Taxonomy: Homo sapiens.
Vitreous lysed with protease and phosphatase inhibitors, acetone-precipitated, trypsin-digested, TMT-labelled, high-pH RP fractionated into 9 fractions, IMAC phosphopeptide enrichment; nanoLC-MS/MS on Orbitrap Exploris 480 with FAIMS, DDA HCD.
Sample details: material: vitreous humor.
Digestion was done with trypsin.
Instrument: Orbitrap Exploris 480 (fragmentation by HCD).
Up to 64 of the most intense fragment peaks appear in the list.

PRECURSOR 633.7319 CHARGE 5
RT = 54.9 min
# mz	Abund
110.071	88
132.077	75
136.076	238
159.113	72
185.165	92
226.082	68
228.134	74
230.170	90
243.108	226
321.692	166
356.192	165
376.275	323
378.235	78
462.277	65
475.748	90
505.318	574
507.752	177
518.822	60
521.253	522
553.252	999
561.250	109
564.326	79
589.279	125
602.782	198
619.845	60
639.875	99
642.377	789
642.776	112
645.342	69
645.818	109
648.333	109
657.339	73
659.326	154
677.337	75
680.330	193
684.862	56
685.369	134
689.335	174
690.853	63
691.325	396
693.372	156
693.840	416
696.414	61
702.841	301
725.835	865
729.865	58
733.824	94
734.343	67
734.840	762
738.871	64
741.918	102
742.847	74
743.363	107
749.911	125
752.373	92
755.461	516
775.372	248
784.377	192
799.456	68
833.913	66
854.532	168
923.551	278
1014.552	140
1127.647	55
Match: no confident match
Precursor neutral mass: 3163.623 Da